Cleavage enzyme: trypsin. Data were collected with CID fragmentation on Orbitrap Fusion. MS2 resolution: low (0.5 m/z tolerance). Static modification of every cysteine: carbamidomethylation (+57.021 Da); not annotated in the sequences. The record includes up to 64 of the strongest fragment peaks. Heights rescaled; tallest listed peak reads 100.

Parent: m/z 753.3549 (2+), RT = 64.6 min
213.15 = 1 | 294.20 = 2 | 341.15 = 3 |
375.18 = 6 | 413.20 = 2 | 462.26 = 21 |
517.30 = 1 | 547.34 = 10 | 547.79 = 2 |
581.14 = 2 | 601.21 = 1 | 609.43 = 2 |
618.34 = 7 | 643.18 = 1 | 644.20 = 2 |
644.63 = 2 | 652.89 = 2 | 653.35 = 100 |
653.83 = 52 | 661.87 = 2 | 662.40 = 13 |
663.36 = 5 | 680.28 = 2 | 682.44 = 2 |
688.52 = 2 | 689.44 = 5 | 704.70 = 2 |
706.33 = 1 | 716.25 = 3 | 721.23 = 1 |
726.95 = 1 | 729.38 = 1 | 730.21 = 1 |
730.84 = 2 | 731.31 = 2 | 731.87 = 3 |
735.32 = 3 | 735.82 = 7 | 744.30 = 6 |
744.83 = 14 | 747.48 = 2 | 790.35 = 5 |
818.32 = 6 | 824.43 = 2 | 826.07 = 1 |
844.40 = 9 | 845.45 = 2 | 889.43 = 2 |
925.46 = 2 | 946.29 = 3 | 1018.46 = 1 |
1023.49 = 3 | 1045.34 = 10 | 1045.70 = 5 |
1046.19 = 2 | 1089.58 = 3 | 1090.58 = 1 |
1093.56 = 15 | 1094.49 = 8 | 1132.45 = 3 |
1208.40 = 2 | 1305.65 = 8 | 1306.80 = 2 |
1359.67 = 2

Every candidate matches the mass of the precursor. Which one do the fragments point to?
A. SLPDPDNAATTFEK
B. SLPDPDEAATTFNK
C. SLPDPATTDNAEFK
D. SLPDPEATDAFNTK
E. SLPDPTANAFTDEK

Answer: C
Tally of matched b and y ions: 7 for A, 7 for B, 12 for C, 7 for D and 9 for E.

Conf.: 0.99
Peak assignments:
ion	m/z
y2	294.20
y10++	547.34
y12++	653.35
precursor-H2O++	744.30
y7	824.43
y8	925.46
y10	1093.56
y10 iso1	1094.49
y12	1305.65
y12 iso1	1306.80